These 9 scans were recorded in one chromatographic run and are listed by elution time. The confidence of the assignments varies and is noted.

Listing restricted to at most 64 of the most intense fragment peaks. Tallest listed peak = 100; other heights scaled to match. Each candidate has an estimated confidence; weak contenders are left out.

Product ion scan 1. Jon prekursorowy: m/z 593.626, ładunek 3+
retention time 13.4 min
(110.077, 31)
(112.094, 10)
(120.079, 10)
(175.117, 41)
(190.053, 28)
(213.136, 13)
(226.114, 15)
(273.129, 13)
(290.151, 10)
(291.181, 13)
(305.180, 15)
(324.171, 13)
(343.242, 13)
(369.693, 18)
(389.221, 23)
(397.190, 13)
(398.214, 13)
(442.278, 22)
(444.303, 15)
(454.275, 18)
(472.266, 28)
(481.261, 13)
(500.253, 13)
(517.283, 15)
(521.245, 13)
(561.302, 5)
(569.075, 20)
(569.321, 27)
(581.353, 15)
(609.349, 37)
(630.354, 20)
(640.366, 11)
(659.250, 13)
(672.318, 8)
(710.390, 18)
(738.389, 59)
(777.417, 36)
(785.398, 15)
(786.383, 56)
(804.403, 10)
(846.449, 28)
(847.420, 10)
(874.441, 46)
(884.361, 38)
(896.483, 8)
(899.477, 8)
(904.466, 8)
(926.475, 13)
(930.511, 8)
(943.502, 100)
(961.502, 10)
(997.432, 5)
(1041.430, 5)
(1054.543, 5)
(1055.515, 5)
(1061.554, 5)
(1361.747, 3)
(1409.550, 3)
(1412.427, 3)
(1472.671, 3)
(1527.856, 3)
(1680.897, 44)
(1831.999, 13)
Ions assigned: 120.079 -> immonium F; 175.117 -> y1; 290.151 -> y2; 305.180 -> b5²⁺; 343.242 -> a3; 369.693 -> b6²⁺; 389.221 -> y3; 454.275 -> b4-H2O; 500.253 -> y4-NH3; 521.245 -> y8²⁺; 581.353 -> a5; 609.349 -> b5; 630.354 -> y5; 738.389 -> b6; 777.417 -> y6; 846.449 -> y7-H3PO4; 904.466 -> b8-H3PO4; 943.502 -> y8-H3PO4; 1472.671 -> b12-NH3
Sequence: RTLTHEPS[Phospho]FIQVDR - very strong, 99%

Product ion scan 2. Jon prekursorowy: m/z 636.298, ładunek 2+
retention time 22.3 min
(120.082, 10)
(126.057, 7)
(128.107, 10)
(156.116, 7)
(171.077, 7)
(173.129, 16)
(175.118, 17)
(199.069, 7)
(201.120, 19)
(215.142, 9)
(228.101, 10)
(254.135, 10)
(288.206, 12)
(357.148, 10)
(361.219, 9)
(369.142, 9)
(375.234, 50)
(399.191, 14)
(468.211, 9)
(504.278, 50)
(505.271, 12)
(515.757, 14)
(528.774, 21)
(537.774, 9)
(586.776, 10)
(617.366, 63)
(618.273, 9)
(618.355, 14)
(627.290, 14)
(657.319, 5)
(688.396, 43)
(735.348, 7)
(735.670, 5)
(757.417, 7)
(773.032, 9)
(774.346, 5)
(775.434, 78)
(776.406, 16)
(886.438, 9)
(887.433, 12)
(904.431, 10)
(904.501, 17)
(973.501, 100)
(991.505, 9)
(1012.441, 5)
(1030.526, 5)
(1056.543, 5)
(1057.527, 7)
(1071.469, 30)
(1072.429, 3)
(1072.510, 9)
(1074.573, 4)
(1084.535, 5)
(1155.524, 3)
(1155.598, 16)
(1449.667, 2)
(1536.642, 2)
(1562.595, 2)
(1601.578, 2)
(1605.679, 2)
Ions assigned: 173.129 -> a2; 175.118 -> y1; 201.120 -> b2; 288.206 -> y2; 375.234 -> y3; 399.191 -> b4-H3PO4; 504.278 -> y4; 537.774 -> y10-H3PO4²⁺; 617.366 -> y5; 627.290 -> precursor-H2O²⁺; 688.396 -> y6; 757.417 -> y7-H2O; 775.434 -> y7; 887.433 -> y8-NH3; 973.501 -> y9-H3PO4; 1071.469 -> y9
Sequence: VTS[Phospho]ESALESLR - very strong, 99%

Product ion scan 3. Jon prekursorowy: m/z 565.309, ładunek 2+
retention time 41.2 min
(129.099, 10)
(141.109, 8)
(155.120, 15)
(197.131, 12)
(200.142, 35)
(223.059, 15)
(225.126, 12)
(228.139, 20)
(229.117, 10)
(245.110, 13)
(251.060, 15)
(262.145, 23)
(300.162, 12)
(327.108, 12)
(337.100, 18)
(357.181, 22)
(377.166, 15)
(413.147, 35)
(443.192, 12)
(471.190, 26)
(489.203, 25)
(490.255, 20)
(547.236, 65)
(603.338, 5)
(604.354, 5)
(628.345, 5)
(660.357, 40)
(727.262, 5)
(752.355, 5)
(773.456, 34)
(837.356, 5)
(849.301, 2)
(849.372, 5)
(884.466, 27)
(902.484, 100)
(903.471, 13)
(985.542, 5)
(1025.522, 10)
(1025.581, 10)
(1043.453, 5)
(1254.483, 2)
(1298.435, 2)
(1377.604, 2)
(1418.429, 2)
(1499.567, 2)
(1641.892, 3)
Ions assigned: 200.142 -> a2; 228.139 -> b2; 245.110 -> y2-NH3; 262.145 -> y2; 357.181 -> b3; 377.166 -> y3; 490.255 -> y4; 603.338 -> y5; 660.357 -> y6; 773.456 -> y7; 884.466 -> y8-H2O; 902.484 -> y8
Sequence: NIEIGIIDDK - very strong, 99%

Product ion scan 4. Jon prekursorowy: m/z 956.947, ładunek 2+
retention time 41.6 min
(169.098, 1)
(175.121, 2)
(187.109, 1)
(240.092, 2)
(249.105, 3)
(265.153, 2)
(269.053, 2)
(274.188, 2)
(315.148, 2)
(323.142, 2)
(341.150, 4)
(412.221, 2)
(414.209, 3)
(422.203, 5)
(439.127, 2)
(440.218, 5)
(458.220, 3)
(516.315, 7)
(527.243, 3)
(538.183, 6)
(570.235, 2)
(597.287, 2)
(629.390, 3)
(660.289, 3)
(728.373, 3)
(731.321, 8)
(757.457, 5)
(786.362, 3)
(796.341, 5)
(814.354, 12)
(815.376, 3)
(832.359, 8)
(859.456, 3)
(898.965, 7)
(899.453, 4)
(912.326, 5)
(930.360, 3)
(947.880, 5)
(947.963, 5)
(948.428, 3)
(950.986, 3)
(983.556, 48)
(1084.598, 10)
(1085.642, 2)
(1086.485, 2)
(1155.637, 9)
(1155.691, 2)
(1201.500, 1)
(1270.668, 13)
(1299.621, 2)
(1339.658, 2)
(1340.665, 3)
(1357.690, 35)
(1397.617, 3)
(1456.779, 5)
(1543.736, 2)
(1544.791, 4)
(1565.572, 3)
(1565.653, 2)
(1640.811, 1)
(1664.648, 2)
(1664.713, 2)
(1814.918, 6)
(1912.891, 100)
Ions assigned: 169.098 -> int SV-H2O; 175.121 -> y1; 187.109 -> int SV; 269.053 -> b2; 274.188 -> y2; 439.127 -> b4-H2O; 458.220 -> b5-H3PO4; 516.315 -> y4; 538.183 -> b5-H2O; 597.287 -> int PEQIE; 629.390 -> y5; 660.289 -> b7-H3PO4; 731.321 -> b8-H3PO4; 757.457 -> y6; 832.359 -> b9-H3PO4; 912.326 -> b9-H2O; 930.360 -> b9; 948.428 -> precursor-NH3²⁺; 983.556 -> y8; 1084.598 -> y9; 1155.637 -> y10; 1270.668 -> y11; 1299.621 -> b13-H3PO4; 1340.665 -> y12-NH3; 1357.690 -> y12; 1456.779 -> y13; 1640.811 -> b16-H3PO4; 1912.891 -> precursor
Sequence: S[Phospho]TTSVSDATPEQIEIVR - moderate, 75%; alternatively ST[Phospho]TSVSDATPEQIEIVR - very weak, 20%

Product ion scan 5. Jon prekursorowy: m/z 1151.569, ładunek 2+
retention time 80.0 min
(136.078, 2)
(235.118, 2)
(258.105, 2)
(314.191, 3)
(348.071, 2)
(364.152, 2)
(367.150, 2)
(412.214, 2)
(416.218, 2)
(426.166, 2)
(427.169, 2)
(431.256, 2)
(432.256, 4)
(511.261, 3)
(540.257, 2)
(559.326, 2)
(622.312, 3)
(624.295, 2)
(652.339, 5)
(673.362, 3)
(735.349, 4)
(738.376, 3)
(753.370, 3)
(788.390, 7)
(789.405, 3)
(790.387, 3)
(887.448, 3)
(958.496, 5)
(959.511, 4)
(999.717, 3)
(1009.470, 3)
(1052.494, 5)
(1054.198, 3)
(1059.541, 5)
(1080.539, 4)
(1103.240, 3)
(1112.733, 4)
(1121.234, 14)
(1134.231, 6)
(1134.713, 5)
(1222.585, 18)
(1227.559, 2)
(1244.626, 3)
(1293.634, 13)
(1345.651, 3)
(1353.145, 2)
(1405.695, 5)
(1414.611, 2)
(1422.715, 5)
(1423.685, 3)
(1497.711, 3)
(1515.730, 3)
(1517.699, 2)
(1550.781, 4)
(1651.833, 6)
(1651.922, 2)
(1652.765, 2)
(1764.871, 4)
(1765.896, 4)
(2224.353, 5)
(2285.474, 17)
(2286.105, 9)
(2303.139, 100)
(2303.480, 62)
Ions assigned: 136.078 -> immonium Y; 426.166 -> b3; 431.256 -> y4; 559.326 -> y6; 652.339 -> b5; 673.362 -> y7; 753.370 -> b6; 788.390 -> y8; 887.448 -> y9; 958.496 -> y10; 1059.541 -> y11; 1080.539 -> b9; 1222.585 -> y12; 1293.634 -> y13; 1497.711 -> b13-NH3
Sequence: FDYILTQQAYTAVDNGAAVNK - very strong, 99%

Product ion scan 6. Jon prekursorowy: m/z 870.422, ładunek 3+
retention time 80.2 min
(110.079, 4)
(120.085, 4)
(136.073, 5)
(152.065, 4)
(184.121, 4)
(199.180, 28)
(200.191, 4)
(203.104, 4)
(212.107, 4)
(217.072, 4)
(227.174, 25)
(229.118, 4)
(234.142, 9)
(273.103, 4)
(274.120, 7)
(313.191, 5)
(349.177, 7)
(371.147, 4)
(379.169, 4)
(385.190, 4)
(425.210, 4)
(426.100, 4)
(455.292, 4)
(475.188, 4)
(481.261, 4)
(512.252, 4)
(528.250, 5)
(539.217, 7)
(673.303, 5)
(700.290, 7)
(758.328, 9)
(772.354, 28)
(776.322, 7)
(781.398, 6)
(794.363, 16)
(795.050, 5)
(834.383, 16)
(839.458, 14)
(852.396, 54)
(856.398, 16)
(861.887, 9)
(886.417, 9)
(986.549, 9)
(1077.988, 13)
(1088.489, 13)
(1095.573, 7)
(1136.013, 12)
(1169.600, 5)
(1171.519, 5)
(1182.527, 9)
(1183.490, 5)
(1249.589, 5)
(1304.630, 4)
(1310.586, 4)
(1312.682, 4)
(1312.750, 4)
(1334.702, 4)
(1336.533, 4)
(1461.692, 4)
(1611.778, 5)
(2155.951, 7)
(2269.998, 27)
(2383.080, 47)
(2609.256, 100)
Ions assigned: 136.073 -> immonium Y; 199.180 -> a2; 227.174 -> b2; 234.142 -> y2; 349.177 -> y3; 455.292 -> b4; 539.217 -> int PYYD; 772.354 -> y6; 856.398 -> y14²⁺; 1077.988 -> y18²⁺; 1088.489 -> y9; 2269.998 -> y19; 2383.080 -> y20; 2609.256 -> precursor
Sequence: IIIDTNNNPEHFLTTNPYYDSK - strong, 90%

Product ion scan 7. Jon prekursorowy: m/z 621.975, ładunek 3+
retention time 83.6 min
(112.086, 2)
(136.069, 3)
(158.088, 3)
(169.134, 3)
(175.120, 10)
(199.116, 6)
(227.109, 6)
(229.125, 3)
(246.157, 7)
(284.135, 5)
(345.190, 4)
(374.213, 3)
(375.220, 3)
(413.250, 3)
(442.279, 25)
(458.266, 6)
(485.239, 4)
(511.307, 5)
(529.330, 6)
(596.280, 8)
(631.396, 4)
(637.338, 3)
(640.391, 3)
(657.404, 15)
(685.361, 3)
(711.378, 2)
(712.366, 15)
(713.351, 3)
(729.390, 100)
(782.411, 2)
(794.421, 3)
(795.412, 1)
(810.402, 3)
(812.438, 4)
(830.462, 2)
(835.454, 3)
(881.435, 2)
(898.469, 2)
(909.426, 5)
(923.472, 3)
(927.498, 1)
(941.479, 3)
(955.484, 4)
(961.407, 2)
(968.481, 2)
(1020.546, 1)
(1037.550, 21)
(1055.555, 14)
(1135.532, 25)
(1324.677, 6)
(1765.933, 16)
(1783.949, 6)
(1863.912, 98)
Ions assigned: 112.086 -> immonium R-NH3; 175.120 -> y1; 246.157 -> y2; 345.190 -> b3; 442.279 -> y4; 458.266 -> b4; 511.307 -> y5-H3PO4; 711.378 -> b7-H2O; 712.366 -> b7-NH3; 729.390 -> b7; 909.426 -> y8; 927.498 -> a9; 955.484 -> b9; 1037.550 -> y10-H3PO4; 1135.532 -> y10; 1324.677 -> b13-H3PO4; 1863.912 -> precursor
Sequence: RSTLVGDPEGSRS[Phospho]PVAR - strong, 95%

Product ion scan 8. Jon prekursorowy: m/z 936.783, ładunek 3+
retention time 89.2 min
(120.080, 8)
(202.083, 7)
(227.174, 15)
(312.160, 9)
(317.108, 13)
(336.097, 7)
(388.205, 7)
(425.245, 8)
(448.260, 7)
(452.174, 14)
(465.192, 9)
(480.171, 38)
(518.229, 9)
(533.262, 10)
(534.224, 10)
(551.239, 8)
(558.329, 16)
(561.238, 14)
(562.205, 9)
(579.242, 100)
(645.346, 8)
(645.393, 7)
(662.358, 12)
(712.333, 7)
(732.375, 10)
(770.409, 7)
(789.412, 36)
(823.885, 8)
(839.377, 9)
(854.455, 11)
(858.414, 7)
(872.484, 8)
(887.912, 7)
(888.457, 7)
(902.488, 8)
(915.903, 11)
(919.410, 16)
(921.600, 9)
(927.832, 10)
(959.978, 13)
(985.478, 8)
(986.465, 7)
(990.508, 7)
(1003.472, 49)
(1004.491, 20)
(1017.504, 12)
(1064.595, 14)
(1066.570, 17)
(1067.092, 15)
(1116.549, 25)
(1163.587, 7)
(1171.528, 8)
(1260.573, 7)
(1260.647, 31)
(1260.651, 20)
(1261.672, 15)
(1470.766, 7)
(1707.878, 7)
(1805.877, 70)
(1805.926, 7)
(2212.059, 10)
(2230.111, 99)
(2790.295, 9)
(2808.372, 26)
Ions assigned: 202.083 -> b2; 317.108 -> b3; 336.097 -> int PAS[Phospho]; 452.174 -> a4; 480.171 -> b4; 558.329 -> y5; 561.238 -> b5-H2O; 562.205 -> b5-NH3; 579.242 -> b5; 645.346 -> y6; 732.375 -> y7; 770.409 -> y16-H3PO4²⁺; 789.412 -> y8; 854.455 -> y18-H3PO4²⁺; 902.488 -> y9; 959.978 -> y19²⁺; 985.478 -> b9-H2O; 986.465 -> b9-NH3; 1003.472 -> b9; 1017.504 -> y20²⁺; 1066.570 -> y22-H3PO4²⁺; 1163.587 -> y12; 1260.647 -> y13; 1470.766 -> y15; 1707.878 -> y18-H3PO4; 1805.877 -> y18; 2212.059 -> y22-H2O; 2230.111 -> y22
Sequence: NSDYVPVDLPAS[Phospho]PLPSSSLGSSPNLSK - very strong, 99%

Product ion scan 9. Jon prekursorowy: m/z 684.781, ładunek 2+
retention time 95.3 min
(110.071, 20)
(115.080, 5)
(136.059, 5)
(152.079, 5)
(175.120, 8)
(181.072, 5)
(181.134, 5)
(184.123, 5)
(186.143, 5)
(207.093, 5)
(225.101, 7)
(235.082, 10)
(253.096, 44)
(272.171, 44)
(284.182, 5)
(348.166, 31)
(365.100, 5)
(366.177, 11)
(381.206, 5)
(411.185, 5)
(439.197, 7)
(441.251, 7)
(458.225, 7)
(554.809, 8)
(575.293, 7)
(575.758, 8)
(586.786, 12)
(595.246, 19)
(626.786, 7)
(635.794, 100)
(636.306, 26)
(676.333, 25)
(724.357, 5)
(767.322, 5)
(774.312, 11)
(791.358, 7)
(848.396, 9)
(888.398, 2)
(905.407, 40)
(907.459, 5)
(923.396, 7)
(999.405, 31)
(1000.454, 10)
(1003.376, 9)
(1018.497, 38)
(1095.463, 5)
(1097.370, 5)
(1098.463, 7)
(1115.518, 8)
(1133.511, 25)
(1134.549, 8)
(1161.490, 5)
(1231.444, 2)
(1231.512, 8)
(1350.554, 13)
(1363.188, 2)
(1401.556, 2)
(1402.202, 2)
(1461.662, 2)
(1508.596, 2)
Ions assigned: 110.071 -> immonium H; 175.120 -> y1; 225.101 -> a2; 235.082 -> b2-H2O; 253.096 -> b2; 272.171 -> y2; 348.166 -> b3-H2O; 366.177 -> b3; 575.293 -> y5-H3PO4; 595.246 -> b6; 635.794 -> precursor-H3PO4²⁺; 676.333 -> y6-H3PO4; 774.312 -> y6; 791.358 -> y7-H3PO4; 848.396 -> y8-H3PO4; 905.407 -> y9-H3PO4; 999.405 -> b10-H3PO4; 1003.376 -> y9; 1018.497 -> y10-H3PO4; 1098.463 -> y10-H2O; 1133.511 -> y11-H3PO4; 1231.512 -> y11
Sequence: HDIGGDTSFS[Phospho]PR - strong, 95%

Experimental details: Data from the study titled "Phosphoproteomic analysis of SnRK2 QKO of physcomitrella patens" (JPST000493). Sample details: organism: Physcomitrella patens. Cleavage enzyme: trypsin. The mass spectrometer was TripleTOF 5600.